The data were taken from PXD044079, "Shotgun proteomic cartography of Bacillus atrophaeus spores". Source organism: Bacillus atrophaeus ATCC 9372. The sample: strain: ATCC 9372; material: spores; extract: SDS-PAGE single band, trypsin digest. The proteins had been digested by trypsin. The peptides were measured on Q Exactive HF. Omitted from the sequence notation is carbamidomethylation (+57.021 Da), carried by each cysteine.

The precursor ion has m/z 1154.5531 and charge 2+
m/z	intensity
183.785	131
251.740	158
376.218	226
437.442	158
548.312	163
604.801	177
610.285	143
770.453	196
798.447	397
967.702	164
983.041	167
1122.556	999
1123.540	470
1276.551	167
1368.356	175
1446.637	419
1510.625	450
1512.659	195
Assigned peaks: 610.29 = y6 | 1276.55 = y12 | 1510.63 = y14 +PH | 376.22 = b3 +VLY | 798.45 = b7 | 1446.64 = y14-CH4SO | 770.45 = a7
Best candidate: VLYITAHPHDEATSYSM[Oxidation]ATGK
Probability: 60%
Competing matches: none found
Observed mass: 2307.092 Da